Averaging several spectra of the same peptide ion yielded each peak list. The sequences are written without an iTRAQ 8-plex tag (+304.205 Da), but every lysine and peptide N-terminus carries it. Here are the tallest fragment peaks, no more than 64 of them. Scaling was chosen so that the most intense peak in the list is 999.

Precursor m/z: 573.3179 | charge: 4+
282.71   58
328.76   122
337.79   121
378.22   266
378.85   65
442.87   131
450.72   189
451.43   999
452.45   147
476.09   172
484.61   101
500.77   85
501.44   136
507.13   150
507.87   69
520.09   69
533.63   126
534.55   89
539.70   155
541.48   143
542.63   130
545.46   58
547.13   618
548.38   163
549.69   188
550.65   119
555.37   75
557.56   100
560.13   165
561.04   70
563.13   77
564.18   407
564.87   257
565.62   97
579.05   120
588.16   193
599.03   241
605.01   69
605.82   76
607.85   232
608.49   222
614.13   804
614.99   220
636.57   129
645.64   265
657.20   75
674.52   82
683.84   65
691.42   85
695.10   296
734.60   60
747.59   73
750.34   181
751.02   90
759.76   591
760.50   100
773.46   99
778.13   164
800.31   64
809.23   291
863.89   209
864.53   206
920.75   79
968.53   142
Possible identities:
1. GNPTVEVDIHTSN[+0.9840]GIK	confident, 99%
Modified residues: deamidation on N13 | Stretches of unproven order: G1-N2, P3-T4, I9-H10, N13-G14
Fragment annotation:
282.71   58 = y2 2+
328.76   122 = unknown
337.79   121 = unknown
378.22   266 = unknown
378.85   65 = unknown
442.87   131 = unknown
450.72   189 = unknown
451.43   999 = y1
452.45   147 = y1 M+1
476.09   172 = b2
484.61   101 = unknown
500.77   85 = unknown
501.44   136 = unknown
507.13   150 = unknown
507.87   69 = unknown
520.09   69 = unknown
533.63   126 = unknown
534.55   89 = unknown
539.70   155 = unknown
541.48   143 = unknown
542.63   130 = unknown
545.46   58 = unknown
547.13   618 = unknown
548.38   163 = unknown
549.69   188 = unknown
550.65   119 = unknown
555.37   75 = b3-H2O
557.56   100 = unknown
560.13   165 = unknown
561.04   70 = unknown
563.13   77 = unknown
564.18   407 = y2
564.87   257 = unknown
565.62   97 = unknown
579.05   120 = unknown
588.16   193 = y8 2+
599.03   241 = unknown
605.01   69 = unknown
605.82   76 = y14 3+
607.85   232 = unknown
608.49   222 = unknown
614.13   804 = unknown
614.99   220 = unknown
636.57   129 = unknown
645.64   265 = y9 2+
657.20   75 = unknown
674.52   82 = unknown
683.84   65 = b10 2+
691.42   85 = unknown
695.10   296 = y10 2+
734.60   60 = b11 2+
747.59   73 = unknown
750.34   181 = unknown
751.02   90 = unknown
759.76   591 = y11 2+
760.50   100 = unknown
773.46   99 = b5
778.13   164 = b12 2+
800.31   64 = unknown
809.23   291 = y12 2+
863.89   209 = b14 2+
864.53   206 = unknown
920.75   79 = b15 2+
968.53   142 = unknown

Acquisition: Sample origin: Arabidopsis thaliana. How were the ions fragmented? By CID. Low-resolution MS/MS; allow 0.5 m/z on fragment masses.